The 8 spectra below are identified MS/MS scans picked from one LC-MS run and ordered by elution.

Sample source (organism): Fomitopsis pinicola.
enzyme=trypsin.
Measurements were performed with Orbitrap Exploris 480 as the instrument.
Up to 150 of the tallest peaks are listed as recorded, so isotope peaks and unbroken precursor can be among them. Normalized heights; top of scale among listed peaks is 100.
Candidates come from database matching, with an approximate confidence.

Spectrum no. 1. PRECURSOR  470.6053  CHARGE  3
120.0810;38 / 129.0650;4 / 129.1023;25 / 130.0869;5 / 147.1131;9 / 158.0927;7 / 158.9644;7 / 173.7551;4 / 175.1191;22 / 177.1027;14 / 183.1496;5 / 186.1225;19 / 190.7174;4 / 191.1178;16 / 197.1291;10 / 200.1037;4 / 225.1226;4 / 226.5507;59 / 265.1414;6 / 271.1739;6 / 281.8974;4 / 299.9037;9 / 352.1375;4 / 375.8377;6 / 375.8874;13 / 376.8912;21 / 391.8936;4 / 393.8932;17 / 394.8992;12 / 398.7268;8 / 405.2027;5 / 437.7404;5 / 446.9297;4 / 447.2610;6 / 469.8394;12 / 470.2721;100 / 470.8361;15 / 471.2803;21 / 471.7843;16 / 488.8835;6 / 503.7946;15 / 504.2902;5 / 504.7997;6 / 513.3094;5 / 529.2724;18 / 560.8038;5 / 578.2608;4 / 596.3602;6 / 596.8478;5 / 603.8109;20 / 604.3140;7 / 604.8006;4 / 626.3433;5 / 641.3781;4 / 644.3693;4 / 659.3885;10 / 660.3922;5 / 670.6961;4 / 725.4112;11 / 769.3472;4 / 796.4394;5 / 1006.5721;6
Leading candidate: AFGKPLHSQAVVR [90%]
Share of listed intensity explained: 21% | Cleavages seen: 6 of 12 | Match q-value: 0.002 | Neutral mass: 1408.794 Da
Explained peaks: 175.1191 y1; 659.3885 y6; 796.4394 y7; 398.7268 y7²⁺; 1006.5721 y9; 503.7946 y9²⁺; 596.3602 y11²⁺; 446.9297 y12³⁺; 158.0927 y1-NH3; 641.3781 y6-H2O; 191.1178 a2; 120.0810 Imm-F; 447.2610 y12³⁺ 13C; 660.3922 y6 13C

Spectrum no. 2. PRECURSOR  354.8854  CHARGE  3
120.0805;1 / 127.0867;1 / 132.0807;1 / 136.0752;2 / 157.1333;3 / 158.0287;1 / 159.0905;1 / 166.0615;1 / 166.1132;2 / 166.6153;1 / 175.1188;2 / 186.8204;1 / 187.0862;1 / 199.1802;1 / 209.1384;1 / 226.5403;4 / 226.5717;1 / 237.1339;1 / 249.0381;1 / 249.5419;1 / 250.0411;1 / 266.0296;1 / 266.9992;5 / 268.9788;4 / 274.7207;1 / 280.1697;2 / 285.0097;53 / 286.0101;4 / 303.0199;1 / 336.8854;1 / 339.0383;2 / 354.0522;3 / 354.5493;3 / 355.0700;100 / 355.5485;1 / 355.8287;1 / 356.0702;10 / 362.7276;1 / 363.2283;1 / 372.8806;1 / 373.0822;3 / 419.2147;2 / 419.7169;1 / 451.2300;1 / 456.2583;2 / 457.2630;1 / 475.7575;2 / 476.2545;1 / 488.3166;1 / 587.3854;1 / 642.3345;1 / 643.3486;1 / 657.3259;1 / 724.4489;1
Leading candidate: ALGPHVLSIR [90%]
Share of listed intensity explained: 4% | Cleavages seen: 4 of 9 | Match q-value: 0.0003 | Neutral mass: 1061.634 Da
Explained peaks: 175.1188 y1; 488.3166 y4; 587.3854 y5; 724.4489 y6; 362.7276 y6²⁺; 157.1333 a2; 363.2283 y6²⁺ 13C

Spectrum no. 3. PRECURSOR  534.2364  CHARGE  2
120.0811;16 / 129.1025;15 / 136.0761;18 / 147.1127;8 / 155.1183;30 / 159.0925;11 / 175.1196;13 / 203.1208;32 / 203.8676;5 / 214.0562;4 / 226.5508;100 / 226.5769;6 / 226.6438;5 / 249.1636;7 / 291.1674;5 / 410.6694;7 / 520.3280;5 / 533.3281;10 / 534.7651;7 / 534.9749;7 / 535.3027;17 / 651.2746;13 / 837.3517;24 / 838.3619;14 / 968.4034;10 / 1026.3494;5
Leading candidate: VMWDMNSGK [99%]
Share of listed intensity explained: 35% | Cleavages seen: 5 of 8 | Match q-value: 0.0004 | Neutral mass: 1066.458 Da
Explained peaks: 147.1127 y1; 291.1674 y3; 651.2746 y6; 837.3517 y7; 968.4034 y8; 129.1025 y1-H2O; 410.6694 y7-NH3²⁺; 203.1208 a2; 159.0925 Imm-W; 838.3619 y7 13C

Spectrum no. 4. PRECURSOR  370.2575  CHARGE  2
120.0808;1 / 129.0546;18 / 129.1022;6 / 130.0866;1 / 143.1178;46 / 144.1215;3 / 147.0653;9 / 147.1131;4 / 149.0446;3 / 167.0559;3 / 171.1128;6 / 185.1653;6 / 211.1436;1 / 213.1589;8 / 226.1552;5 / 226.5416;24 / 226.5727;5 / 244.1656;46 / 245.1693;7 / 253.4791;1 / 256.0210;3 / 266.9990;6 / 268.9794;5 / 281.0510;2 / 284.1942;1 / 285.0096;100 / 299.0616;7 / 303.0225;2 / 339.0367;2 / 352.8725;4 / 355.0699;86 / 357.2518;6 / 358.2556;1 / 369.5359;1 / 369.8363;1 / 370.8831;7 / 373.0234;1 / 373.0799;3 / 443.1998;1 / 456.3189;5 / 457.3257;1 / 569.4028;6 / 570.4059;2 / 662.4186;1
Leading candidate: GIIVIPK [95%]
Share of listed intensity explained: 32% | Cleavages seen: 5 of 6 | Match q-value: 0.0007 | Neutral mass: 738.500 Da
Explained peaks: 147.1131 y1; 244.1656 y2; 357.2518 y3; 456.3189 y4; 569.4028 y5; 171.1128 b2; 284.1942 b3; 129.1022 y1-H2O; 130.0866 y1-NH3; 226.1552 y2-H2O; 143.1178 a2; 144.1215 a2 13C; 245.1693 y2 13C; 358.2556 y3 13C; 457.3257 y4 13C; 570.4059 y5 13C

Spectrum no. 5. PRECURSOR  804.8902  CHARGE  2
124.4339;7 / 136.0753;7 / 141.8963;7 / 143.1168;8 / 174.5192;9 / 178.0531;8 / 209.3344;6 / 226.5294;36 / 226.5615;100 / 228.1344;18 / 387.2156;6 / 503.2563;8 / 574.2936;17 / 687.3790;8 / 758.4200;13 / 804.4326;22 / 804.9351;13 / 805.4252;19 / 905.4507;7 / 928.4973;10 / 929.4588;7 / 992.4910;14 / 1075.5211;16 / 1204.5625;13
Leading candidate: GLGLEM(ox)SM(ox)ALAEAGAR [90%]
Share of listed intensity explained: 32% | Cleavages seen: 7 of 15 | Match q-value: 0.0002 | Neutral mass: 1607.766 Da
Explained peaks: 503.2563 y5; 574.2936 y6; 687.3790 y7; 758.4200 y8; 905.4507 y9; 992.4910 y10; 228.1344 b3; 1075.5211 y11-CH4SO; 1204.5625 y12-CH4SO; 143.1168 a2

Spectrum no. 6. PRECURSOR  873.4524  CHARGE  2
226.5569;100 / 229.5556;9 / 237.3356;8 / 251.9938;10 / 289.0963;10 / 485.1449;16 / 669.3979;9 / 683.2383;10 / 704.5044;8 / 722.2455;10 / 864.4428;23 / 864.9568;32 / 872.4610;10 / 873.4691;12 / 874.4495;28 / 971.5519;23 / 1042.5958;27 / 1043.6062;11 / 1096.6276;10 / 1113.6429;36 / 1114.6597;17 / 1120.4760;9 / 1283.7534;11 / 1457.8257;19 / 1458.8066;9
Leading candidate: QC(cam)SSGLAATNNIAGLIR [90%]
Share of listed intensity explained: 43% | Cleavages seen: 5 of 16 | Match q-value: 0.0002 | Neutral mass: 1744.890 Da
Explained peaks: 971.5519 y9; 1042.5958 y10; 1113.6429 y11; 1283.7534 y13; 1457.8257 y15; 289.0963 b2; 1096.6276 y11-NH3; 864.4428 p-H2O²⁺; 864.9568 p-NH3²⁺; 1043.6062 y10 13C

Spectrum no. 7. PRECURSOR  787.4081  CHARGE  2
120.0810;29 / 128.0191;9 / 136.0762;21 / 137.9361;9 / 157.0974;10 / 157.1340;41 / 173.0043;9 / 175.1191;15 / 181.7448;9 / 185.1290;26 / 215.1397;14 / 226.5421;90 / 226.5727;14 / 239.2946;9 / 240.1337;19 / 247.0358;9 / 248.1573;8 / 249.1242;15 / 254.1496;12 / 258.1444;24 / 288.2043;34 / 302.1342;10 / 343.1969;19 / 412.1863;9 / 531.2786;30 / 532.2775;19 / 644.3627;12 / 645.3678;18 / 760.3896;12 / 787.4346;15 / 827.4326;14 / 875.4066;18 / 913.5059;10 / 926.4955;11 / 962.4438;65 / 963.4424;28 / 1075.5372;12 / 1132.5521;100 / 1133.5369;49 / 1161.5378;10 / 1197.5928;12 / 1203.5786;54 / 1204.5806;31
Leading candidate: VGTLAGISDDIEDLR [99%]
Share of listed intensity explained: 55% | Cleavages seen: 11 of 14 | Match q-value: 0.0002 | Neutral mass: 1572.802 Da
Explained peaks: 175.1191 y1; 288.2043 y2; 645.3678 y5; 760.3896 y6; 875.4066 y7; 962.4438 y8; 1075.5372 y9; 1132.5521 y10; 1203.5786 y11; 157.0974 b2; 258.1444 b3; 240.1337 b3-H2O; 157.1340 int LA-CO; 185.1290 int LA; 215.1397 int TL; 343.1969 int GTLA; 963.4424 y8 13C; 1204.5806 y11 13C

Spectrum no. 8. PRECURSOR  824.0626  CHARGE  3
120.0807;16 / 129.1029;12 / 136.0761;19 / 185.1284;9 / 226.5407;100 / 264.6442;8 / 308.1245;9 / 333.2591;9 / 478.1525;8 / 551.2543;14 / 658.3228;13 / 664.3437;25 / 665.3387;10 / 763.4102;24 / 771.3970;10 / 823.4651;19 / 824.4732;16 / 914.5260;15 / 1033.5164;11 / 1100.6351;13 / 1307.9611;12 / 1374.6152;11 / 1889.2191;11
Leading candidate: HIDNALVVNAGDAM(ox)DFLSGGFYK [90%]
Share of listed intensity explained: 36% | Cleavages seen: 6 of 22 | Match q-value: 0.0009 | Neutral mass: 2469.166 Da
Explained peaks: 658.3228 y6; 771.3970 y7; 1033.5164 y9; 551.2543 b5; 664.3437 b6; 763.4102 b7; 129.1029 y1-H2O; 120.0807 Imm-F; 136.0761 Imm-Y